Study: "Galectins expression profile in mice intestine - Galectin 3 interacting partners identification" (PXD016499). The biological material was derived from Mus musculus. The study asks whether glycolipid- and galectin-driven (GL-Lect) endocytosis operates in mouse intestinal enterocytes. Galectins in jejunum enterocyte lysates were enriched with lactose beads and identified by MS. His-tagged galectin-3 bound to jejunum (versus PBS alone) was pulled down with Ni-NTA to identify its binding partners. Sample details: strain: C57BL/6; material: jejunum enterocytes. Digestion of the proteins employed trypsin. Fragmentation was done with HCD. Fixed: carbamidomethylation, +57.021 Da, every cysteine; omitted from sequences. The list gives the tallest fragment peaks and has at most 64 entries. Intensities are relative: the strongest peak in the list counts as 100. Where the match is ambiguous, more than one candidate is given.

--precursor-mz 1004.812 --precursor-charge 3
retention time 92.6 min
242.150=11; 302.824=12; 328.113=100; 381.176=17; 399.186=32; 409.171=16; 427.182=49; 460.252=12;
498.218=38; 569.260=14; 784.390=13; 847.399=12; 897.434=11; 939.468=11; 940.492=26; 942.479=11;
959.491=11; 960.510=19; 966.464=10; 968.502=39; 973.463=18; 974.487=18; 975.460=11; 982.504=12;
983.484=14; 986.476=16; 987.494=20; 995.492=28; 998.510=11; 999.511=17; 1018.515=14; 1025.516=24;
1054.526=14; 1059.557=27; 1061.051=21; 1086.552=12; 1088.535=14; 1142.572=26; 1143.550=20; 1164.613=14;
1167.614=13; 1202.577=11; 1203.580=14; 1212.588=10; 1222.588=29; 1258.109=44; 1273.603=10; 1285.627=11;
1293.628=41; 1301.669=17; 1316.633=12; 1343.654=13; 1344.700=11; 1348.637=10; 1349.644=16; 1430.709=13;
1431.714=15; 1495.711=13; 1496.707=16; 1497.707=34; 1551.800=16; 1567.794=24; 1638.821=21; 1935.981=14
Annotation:
242.15	int(VAA)
328.11	b3
399.19	a4
409.17	b4-H2O
427.18	b4
460.25	y4
498.22	b5
569.26	b6
784.39	y14++
959.49	y18-H2O++
968.50	y18++
1025.52	y19++
1059.56	y10
1061.05	y20++
1142.57	y21++
1222.59	y22++
1258.11	y23++
1293.63	y24++
1301.67	y12
1430.71	y13
1431.71	y13 M+1
1567.79	y14
1638.82	y15
1935.98	y18
Putative peptide: (+26.02)-EGDVAACYANPSLAHEELGWTAALGLDR
ID confidence: strong
Monoisotopic mass: 3011.4083 Da
Bond coverage: 14 of 27
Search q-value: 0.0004
From protein: UDP-glucose 4-epimerase (Gale, Q8R059)
Taxon: Mus musculus
Precursor neutral mass: 3011.414 Da
Order not fixed by the main ion series: E1-D3, P11-L13, E17-L18, G19-L24, G25-R28